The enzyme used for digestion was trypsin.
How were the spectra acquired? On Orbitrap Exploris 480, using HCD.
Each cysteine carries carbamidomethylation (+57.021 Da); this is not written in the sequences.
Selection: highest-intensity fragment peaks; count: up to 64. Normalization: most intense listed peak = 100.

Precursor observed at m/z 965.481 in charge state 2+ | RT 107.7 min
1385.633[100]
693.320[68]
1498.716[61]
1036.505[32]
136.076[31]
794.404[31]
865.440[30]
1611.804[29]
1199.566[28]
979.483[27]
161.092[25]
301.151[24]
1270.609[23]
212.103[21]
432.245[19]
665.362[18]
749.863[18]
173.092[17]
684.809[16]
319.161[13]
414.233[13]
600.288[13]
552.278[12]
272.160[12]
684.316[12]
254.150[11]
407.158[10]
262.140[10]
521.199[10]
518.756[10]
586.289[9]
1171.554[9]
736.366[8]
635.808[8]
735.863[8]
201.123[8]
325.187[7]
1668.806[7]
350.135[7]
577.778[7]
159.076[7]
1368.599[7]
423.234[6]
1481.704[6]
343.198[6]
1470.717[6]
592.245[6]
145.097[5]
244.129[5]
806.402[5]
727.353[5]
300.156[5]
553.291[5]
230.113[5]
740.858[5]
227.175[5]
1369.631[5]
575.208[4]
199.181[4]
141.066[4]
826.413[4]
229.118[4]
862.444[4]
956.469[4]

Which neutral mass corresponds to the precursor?
First m/z − 1.00728, then × 2: 1928.947 Da.

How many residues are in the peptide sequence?
Number of residues: 19.

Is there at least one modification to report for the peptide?
No, none to report.

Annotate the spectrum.
y2 +AA	161.092
y3 +T	262.140
y4 +G	319.161
y5 +I	432.245
b4	423.234
b5 +E	552.278
b6 +L	665.362
b7 +E	794.404
b8 +A	865.440
b9 +N	979.483
b10 +G	1036.505
b10++	518.756
b11 +Y	1199.566
b11++	600.288
b12 +A	1270.609
b12++	635.808
b13 +D	1385.633
b13++	693.320
b14 +I	1498.716
b14++	749.863
b15 +I	1611.804
b15++	806.402
y3-H2O	244.129
y4-H2O	301.151
y5-H2O	414.233
b13-NH3	1368.599
b13-H2O++	684.316
b13-NH3++	684.809
b14-H2O++	740.858
a14	1470.717
prec-H2O++	956.469
internal-GT-H2O	141.066
internal-TA-CO	145.097
internal-GT	159.076
internal-TA	173.092
internal-II-CO	199.181
internal-DI-CO	201.123
internal-GTA-H2O	212.103
internal-II	227.175
internal-DI	229.118
internal-GTA	230.113
internal-IGT-H2O	254.150
internal-IGT	272.160
internal-ADI	300.156
internal-IGTA	343.198
internal-YAD	350.135
internal-GYAD	407.158
imm(Y)	136.076

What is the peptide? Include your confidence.
TLAHELEANGYADIIGTAA (confidence 99%)

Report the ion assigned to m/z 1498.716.
The ion b14 gives the peak at m/z 1498.716; it corresponds to the first 14 residues (TLAHELEANGYADI), charge 1+.

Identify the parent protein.
ATP-binding component of ABC transporter (sufC, Q1MG55, Rhizobium johnstonii), residues 233 to 251; number of other genes with the same peptide: 2.

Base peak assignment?
The ion b13 gives the peak at m/z 1385.633; it corresponds to the first 13 residues (TLAHELEANGYAD), charge 1+.

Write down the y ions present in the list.
y2, y3, y4 and y5.